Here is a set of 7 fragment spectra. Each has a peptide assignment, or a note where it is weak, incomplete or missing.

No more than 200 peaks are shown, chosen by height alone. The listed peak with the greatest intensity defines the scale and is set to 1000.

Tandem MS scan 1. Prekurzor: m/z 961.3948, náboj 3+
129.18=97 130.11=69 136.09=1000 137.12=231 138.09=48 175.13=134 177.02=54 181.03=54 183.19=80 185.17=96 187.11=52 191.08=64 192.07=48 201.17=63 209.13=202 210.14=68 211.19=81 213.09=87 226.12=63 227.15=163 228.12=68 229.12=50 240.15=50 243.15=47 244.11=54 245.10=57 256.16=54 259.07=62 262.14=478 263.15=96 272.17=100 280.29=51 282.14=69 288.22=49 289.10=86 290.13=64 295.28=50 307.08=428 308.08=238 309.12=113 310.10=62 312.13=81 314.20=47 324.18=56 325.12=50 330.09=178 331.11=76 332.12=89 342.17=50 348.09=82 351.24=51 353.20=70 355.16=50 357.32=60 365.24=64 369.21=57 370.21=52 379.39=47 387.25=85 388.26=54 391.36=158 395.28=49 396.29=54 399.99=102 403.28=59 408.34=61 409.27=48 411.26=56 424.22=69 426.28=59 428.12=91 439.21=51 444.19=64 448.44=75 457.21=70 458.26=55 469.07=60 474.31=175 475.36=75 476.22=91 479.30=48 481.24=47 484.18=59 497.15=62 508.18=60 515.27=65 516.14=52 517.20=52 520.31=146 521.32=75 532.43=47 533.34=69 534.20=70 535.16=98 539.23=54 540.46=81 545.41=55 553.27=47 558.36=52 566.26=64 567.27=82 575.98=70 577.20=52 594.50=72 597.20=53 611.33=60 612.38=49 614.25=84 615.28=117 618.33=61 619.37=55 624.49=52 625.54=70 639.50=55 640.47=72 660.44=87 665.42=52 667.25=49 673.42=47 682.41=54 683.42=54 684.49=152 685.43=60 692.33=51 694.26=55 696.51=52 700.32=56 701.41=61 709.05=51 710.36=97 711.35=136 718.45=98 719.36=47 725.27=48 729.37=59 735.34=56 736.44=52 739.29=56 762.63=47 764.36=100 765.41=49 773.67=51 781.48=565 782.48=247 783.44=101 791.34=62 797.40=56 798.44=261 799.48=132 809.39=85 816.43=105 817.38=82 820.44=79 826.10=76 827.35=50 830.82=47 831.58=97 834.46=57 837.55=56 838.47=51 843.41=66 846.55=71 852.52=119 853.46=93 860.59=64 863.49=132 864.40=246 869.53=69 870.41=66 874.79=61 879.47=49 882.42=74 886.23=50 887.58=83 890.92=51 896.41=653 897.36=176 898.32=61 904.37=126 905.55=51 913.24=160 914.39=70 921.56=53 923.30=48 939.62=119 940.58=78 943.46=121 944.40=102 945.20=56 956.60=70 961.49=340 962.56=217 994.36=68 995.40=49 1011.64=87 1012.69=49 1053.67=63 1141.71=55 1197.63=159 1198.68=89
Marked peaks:
* 175.13 = y1+
* 262.14 = y2+
* 307.08 = b2-NH3+
* 391.36 = y7++
* 474.31 = y4+
* 475.36 = y4+ isotope
* 684.49 = y6+ or y14++
* 781.48 = y7+
* 782.48 = y7+ isotope
* 852.52 = y8+
* 896.41 = y19++
* 939.62 = y9+
* 940.58 = y9+ isotope
* 994.36 = b7-H3PO4+
* 995.40 = b7-H3PO4+ isotope
* 1053.67 = y10+
* 1197.63 = y12+
* 1198.68 = y12+ isotope
Sequence: S[Phospho]RS[Phospho]RS[Phospho]PT[Phospho]PPSAAGLGSNSAPPIPDSR, doubtful, 20% / S[Phospho]RSRS[Phospho]PT[Phospho]PPS[Phospho]AAGLGSNSAPPIPDSR, doubtful, 15% / SRS[Phospho]RS[Phospho]PT[Phospho]PPS[Phospho]AAGLGSNSAPPIPDSR, doubtful, 10% / SRSRS[Phospho]PT[Phospho]PPS[Phospho]AAGLGS[Phospho]NSAPPIPDSR, doubtful, 10% / something else, tentative, 45%

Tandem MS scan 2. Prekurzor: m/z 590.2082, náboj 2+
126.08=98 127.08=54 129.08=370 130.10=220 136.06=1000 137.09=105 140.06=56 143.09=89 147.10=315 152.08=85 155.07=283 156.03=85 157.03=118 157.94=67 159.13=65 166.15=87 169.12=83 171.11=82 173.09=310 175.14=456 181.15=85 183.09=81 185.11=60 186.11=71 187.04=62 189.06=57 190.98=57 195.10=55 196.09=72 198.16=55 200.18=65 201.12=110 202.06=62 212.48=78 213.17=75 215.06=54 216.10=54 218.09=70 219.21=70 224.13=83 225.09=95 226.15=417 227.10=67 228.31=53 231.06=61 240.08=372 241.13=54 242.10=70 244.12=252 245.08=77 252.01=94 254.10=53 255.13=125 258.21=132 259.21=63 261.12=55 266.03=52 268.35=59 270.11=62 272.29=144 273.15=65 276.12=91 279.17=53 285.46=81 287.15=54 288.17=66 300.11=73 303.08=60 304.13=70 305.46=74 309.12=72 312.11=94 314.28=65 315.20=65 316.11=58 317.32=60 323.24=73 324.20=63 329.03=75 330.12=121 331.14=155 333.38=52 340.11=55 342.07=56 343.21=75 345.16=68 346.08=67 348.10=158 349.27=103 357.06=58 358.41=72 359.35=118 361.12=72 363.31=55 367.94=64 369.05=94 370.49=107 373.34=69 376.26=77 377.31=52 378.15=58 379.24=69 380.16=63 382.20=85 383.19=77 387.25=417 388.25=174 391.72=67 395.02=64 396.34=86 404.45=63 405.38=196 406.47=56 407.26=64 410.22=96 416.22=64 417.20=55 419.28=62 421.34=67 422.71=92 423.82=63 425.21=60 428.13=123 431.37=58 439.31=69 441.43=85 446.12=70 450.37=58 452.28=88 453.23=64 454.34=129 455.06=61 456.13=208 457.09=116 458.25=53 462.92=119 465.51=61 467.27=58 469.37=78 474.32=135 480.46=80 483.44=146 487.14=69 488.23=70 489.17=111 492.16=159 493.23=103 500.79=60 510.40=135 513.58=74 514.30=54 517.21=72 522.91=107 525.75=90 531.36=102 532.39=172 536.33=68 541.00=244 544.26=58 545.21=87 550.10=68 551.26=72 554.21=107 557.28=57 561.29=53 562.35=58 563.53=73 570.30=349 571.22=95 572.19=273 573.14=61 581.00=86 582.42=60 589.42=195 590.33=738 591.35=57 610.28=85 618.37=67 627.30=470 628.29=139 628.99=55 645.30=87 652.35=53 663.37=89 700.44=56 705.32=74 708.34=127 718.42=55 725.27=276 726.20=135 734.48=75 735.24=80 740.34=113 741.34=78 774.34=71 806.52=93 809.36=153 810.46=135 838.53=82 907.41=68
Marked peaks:
* 157.03 = b2-H3PO4+ or y1-H2O+
* 175.14 = y1+
* 244.12 = b3-H3PO4+
* 255.13 = b2+
* 342.07 = b3+
* 387.25 = y3+
* 554.21 = y4+
* 570.30 = y5-H3PO4+
* 571.22 = y5-H3PO4+ isotope
* 627.30 = y6-H3PO4+
* 628.29 = y6-H3PO4+ isotope
* 725.27 = y6+
* 726.20 = y6+ isotope
* 740.34 = y7-H3PO4+
* 838.53 = y7+
Sequence: SS[Phospho]SLGNS[Phospho]PDR, tentative, 55% / S[Phospho]SSLGNS[Phospho]PDR, doubtful, 35% / SSS[Phospho]LGNS[Phospho]PDR, doubtful, 5%
Organism: Mus musculus

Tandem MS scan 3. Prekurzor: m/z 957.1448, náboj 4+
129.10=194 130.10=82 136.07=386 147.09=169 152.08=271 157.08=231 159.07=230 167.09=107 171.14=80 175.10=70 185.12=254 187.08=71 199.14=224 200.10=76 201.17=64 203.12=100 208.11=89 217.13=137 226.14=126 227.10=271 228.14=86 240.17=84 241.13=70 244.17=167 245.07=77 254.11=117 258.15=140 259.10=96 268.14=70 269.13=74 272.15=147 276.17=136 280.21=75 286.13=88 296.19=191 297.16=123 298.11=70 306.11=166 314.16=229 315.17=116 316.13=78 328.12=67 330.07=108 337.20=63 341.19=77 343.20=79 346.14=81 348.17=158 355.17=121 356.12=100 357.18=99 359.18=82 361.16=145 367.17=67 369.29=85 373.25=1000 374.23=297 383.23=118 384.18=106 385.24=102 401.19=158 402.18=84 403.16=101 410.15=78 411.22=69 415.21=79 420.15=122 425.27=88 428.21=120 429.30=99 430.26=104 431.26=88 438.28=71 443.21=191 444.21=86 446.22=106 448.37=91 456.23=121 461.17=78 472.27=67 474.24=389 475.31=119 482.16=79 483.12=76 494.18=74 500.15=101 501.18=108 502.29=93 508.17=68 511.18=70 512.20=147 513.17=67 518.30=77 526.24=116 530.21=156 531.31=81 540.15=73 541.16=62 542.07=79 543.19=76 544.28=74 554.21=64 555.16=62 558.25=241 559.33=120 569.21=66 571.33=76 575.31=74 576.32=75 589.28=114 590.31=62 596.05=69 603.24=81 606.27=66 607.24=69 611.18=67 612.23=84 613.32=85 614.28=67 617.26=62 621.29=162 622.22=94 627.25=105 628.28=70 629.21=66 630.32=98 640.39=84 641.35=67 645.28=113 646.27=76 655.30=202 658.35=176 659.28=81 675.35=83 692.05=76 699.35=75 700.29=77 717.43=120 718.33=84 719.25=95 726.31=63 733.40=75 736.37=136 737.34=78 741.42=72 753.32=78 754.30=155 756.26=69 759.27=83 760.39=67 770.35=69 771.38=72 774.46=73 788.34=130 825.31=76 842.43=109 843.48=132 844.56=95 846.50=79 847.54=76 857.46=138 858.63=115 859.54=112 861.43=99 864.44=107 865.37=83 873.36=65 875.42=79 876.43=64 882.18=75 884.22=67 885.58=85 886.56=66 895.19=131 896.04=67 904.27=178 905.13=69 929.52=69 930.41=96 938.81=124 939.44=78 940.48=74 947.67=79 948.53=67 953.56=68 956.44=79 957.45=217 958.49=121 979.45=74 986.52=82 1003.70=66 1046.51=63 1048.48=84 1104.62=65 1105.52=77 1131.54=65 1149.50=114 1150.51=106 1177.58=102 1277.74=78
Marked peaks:
* 129.10 = y1-H2O+
* 147.09 = y1+
* 159.07 = b2+
* 258.15 = y2-H2O+
* 276.17 = y2+
* 355.17 = y3-H2O+
* 361.16 = b4+
* 373.25 = y3+
* 374.23 = y3+ isotope
* 456.23 = b5-H2O+ or y4-H2O+
* 474.24 = y4+ or b5+
* 589.28 = b6+
* 621.29 = y5+
* 700.29 = b7-NH3+
* 736.37 = y6+
* 737.34 = y6+ isotope
* 770.35 = b8-H2O+
* 788.34 = b8+
* 864.44 = y7+
* 875.42 = b9+
* 979.45 = y8+
* 1048.48 = y9-H3PO4+
* 1149.50 = y10-H3PO4+
Sequence: ASSDLDQASVSPSEEDSESPSESEKTS[Phospho]DQDFTPEK, doubtful, 25% / ASSDLDQASVSPSEEDSES[Phospho]PSESEKTSDQDFTPEK, doubtful, 20% / ASSDLDQASVSPSEEDSESPS[Phospho]ESEKTSDQDFTPEK, doubtful, 15% / ASSDLDQASVS[Phospho]PSEEDSESPSESEKTSDQDFTPEK, doubtful, 10% / something else, doubtful, 30%

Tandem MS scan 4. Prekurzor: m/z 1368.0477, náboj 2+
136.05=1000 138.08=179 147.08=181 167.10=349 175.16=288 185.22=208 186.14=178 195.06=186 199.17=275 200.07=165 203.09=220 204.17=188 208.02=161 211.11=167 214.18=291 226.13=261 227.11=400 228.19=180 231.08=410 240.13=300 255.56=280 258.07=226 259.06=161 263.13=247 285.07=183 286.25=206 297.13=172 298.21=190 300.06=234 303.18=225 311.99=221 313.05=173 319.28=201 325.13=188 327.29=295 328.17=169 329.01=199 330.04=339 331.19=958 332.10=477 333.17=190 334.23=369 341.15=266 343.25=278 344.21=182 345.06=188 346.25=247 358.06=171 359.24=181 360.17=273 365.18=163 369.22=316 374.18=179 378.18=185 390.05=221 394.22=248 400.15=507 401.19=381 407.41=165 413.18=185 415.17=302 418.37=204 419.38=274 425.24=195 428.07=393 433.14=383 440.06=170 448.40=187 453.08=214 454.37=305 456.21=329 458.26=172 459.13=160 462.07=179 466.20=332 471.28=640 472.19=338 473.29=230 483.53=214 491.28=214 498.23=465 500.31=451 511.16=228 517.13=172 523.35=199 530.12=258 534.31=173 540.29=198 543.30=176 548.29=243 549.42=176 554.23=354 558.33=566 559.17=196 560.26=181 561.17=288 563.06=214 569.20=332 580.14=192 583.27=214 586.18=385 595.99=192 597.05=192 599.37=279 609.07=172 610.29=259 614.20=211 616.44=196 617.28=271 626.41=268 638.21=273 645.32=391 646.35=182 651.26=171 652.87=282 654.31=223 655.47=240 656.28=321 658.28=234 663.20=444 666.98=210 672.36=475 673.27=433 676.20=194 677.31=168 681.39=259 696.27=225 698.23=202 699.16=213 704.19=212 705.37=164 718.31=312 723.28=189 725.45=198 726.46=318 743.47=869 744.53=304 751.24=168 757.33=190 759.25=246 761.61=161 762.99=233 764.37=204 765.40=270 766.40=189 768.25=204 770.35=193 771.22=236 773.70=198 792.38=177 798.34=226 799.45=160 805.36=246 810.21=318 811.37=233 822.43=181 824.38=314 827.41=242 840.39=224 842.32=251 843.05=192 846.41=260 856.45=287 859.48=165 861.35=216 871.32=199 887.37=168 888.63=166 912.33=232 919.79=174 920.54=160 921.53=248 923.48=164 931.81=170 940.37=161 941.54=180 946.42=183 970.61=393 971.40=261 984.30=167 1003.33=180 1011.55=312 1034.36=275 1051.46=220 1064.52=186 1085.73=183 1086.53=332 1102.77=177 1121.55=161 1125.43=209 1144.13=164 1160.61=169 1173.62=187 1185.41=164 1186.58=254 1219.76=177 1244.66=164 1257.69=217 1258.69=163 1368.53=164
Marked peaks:
* 147.08 = y1+
* 263.13 = b2+
* 331.19 = y3+
* 360.17 = b3-H2O+
* 378.18 = b3+
* 400.15 = y4-H3PO4+
* 471.28 = y5-H3PO4+
* 498.23 = y4+
* 558.33 = y6-H3PO4+
* 559.17 = y6-H3PO4+ isotope
* 569.20 = y5+
* 580.14 = b5+
* 656.28 = y6+
* 663.20 = b6-H2O+
* 672.36 = y7-H3PO4+
* 770.35 = y7+
* 810.21 = b7+
* 856.45 = y9-H3PO4+
* 970.61 = y10-H3PO4+
* 1034.36 = b9-NH3+
* 1051.46 = b9+
Sequence: FDDSDTEQIAEEGDDNLANSAS[Phospho]PSK, confident, 98%
PTMs: phosphorylation on S22
Mass error: +1.5 ppm
Explained intensity: 15%
Bond coverage: 11 of 24
Organism: Mus musculus
Order not shown by the fragments: F1-D2, S4-D5, T6-E7, Q8-I9, A10-A18, P23-S24

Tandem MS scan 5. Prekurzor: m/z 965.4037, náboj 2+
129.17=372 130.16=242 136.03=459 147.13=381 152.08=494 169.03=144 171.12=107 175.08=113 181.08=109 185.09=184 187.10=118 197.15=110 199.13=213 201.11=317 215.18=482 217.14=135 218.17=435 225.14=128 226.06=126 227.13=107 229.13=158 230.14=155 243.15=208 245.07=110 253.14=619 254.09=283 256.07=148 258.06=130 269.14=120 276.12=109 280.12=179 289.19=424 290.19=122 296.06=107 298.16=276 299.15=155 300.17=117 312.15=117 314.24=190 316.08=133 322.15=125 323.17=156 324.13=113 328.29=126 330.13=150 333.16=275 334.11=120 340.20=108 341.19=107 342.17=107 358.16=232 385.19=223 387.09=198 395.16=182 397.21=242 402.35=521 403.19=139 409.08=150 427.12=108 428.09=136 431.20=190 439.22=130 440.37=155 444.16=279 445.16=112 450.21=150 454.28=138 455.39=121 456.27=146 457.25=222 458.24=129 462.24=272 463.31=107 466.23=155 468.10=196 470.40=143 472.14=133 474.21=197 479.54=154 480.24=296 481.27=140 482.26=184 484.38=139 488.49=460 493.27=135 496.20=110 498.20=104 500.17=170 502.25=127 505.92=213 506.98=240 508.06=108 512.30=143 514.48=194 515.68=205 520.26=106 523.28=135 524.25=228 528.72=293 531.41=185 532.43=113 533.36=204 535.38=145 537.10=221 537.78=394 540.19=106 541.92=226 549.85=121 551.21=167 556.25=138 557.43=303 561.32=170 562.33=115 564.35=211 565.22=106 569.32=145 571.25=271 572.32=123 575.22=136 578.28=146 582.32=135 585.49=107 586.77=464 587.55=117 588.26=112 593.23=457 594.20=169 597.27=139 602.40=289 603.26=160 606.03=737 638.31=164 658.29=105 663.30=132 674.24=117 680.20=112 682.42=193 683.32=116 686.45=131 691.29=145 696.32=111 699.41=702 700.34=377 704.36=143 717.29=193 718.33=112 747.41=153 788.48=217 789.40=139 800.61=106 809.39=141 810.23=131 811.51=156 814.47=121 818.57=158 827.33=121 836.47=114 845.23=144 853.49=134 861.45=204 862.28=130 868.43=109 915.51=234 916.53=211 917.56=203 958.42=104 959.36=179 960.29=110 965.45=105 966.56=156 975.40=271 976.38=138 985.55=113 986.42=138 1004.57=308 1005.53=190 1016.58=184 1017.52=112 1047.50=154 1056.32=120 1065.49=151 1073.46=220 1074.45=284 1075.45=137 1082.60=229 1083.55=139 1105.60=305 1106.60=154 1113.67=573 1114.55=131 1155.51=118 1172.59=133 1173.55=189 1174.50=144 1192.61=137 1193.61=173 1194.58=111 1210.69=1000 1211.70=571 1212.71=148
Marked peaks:
* 129.17 = y1-H2O+
* 147.13 = y1+
* 201.11 = y2-NH3+
* 215.18 = a2+
* 218.17 = y2+
* 225.14 = b2-H2O+
* 243.15 = b2+
* 289.19 = y3+
* 340.20 = b3-H2O+
* 358.16 = b3+
* 402.35 = y4+
* 403.19 = y4+ isotope
* 472.14 = b4+
* 531.41 = y5+
* 602.40 = y6+
* 699.41 = y7-H2O+
* 700.34 = y7-H2O+ isotope
* 788.48 = y8+
* 789.40 = y8+ isotope
* 1004.57 = y10+
* 1005.53 = y10+ isotope
* 1105.60 = y11+
* 1106.60 = y11+ isotope
Sequence: LEDNDS[Phospho]ATSEADAEIAAK, fairly confident, 85% / LEDNDSAT[Phospho]SEADAEIAAK, doubtful, 10%
PTMs: phosphorylation on S6
Mass error: +2.1 ppm
Explained intensity: 17%
Bond coverage: 12 of 17
Organism: Mus musculus
Order not shown by the fragments: L1-E2, D5-A7, S9-E10, A11-D12

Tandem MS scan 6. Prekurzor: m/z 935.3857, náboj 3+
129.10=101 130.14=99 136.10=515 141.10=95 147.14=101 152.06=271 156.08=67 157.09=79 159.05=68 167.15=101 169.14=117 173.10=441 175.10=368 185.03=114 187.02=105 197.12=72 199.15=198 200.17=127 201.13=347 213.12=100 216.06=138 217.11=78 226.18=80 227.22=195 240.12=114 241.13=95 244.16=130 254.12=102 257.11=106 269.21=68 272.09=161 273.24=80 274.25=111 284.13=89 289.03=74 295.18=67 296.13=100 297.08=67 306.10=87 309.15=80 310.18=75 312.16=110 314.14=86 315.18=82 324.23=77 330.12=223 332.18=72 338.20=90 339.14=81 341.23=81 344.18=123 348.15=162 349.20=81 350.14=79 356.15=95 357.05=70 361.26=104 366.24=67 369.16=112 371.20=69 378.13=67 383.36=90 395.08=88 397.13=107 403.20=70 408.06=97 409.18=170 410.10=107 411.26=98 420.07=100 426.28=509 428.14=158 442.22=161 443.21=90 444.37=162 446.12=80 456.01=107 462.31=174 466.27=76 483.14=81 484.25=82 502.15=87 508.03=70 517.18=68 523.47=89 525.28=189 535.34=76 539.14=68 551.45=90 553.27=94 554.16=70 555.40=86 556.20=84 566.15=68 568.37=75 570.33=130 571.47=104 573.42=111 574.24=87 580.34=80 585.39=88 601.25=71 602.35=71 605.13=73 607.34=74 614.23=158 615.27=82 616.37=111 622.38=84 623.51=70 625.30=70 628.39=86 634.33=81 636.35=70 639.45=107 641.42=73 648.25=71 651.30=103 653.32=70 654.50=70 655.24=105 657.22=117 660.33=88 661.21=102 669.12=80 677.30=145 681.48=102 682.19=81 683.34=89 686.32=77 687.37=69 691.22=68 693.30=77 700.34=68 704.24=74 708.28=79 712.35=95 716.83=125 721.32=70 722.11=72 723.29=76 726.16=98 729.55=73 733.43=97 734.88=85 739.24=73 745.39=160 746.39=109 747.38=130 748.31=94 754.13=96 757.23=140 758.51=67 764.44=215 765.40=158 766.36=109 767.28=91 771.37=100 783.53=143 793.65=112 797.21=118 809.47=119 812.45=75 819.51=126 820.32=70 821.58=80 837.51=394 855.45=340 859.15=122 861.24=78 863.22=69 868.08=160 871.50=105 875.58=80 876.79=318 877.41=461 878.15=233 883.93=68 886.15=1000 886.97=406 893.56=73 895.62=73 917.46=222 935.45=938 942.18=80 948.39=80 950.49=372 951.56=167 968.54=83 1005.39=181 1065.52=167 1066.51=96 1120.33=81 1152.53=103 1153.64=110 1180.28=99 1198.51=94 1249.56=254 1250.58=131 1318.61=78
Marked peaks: nothing assigned
Sequence: unassigned

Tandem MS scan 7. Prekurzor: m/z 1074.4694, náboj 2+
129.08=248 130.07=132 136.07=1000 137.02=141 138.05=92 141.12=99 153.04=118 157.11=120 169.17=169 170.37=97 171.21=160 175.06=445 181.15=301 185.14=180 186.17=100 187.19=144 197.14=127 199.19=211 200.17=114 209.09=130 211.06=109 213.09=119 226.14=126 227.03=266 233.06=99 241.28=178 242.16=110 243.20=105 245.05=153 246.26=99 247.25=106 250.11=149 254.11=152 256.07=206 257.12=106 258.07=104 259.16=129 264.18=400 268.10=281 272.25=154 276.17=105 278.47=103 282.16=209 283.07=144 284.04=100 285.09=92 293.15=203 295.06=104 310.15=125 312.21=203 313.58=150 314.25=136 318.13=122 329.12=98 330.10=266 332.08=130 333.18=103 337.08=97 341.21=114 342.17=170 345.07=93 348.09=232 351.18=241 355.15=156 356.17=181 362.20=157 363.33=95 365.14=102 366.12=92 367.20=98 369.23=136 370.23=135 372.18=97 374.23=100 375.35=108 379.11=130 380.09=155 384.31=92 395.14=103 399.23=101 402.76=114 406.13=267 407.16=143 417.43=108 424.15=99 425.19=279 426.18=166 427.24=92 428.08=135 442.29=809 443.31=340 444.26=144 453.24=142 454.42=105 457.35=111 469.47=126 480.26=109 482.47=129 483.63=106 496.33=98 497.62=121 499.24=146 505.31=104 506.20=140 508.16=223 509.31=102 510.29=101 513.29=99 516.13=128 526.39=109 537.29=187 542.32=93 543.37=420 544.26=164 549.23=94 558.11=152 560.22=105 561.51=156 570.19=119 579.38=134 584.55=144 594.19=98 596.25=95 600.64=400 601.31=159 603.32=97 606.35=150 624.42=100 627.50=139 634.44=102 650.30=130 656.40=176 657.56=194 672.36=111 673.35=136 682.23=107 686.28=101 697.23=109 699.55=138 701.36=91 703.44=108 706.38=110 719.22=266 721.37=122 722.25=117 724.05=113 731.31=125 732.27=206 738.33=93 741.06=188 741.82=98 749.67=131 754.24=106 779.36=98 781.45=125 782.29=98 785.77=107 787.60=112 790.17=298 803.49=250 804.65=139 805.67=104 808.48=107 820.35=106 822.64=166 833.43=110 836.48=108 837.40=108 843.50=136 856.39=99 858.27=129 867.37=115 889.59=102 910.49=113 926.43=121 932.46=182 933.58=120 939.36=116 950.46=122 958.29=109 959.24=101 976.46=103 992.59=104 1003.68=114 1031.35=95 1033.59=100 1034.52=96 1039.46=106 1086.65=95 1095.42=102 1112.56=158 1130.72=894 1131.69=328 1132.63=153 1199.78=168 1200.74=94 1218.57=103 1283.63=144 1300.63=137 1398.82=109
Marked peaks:
* 157.11 = y1-H2O+
* 175.06 = y1+
* 185.14 = b2-H3PO4+
* 256.07 = b3-H3PO4+
* 283.07 = b2+
* 442.29 = y4+
* 543.37 = y5+
* 544.26 = y5+ isotope
* 600.64 = y11-H3PO4++
* 656.40 = y6+
* 732.27 = b7-H2O+
* 803.49 = y7+
* 804.65 = y7+ isotope
* 932.46 = y8+
* 933.58 = y8+ isotope
* 1033.59 = y9+
* 1130.72 = y10+
* 1131.69 = y10+ isotope
Sequence: DS[Phospho]APTTPTS[Phospho]PTEFLTPGLR, tentative, 45% / DS[Phospho]APTT[Phospho]PTSPTEFLTPGLR, doubtful, 20% / DSAPTT[Phospho]PTS[Phospho]PTEFLTPGLR, doubtful, 15% / DSAPT[Phospho]TPTS[Phospho]PTEFLTPGLR, doubtful, 10% / something else, doubtful, 10%
Organism: Mus musculus

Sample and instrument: Taxonomy: Mus musculus. The instrument in this experiment was Orbitrap Fusion Lumos. Low-resolution MS/MS; allow 0.5 m/z on fragment masses.